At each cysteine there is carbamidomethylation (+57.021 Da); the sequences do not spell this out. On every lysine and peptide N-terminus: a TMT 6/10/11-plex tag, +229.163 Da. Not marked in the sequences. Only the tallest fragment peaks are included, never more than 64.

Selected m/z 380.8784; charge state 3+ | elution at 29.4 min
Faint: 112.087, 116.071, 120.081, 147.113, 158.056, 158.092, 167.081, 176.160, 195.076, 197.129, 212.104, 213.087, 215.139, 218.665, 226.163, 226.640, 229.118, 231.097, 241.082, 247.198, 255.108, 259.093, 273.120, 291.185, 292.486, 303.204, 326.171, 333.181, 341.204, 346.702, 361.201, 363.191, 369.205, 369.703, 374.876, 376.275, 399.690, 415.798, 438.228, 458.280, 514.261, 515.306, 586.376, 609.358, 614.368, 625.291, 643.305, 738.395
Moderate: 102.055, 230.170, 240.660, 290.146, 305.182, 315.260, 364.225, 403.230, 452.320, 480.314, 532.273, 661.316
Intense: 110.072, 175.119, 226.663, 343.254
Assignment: LHEEIDR [0.99]
Molecular formula: C46[13C]4H82N13[15N]O16
Monoisotopic mass: 1139.6138 Da
Precursor mass error: -0.4 ppm
Bonds covered: 6 of 6
Source protein: Cytochrome P450 2E1 (Cyp2e1, Q05421)
Protein positions: 325-331
Residues the ladder does not order: none
Fragment ions: 175.119 y(1); 290.146 y(2); 403.230 y(3); 532.273 y(4); 661.316 y(5); 399.690 y(6)(2+); 343.254 b(1); 480.314 b(2); 240.660 b(2)(2+); 609.358 b(3); 305.182 b(3)(2+); 738.395 b(4); 369.703 b(4)(2+); 158.092 y(1)-NH3; 273.120 y(2)-NH3; 514.261 y(4)-H2O; 643.305 y(5)-H2O; 315.260 a(1); 452.320 a(2); 374.876 parent-H2O(3+); 229.118 int ID; 231.097 int EE-CO; 241.082 int EE-H2O; 259.093 int EE; 102.055 immonium E; 110.072 immonium H; 112.087 immonium R-NH3; 230.170 whole tag

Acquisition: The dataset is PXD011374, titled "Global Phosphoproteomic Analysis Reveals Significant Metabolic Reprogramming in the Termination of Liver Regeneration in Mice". The sample is from Mus musculus. Experimental condition: material: liver; extract: phosphopeptides (IMAC enrichment). Peptides were produced with trypsin as the protease. For these measurements the instrument was Q Exactive Plus and fragmentation was done by HCD.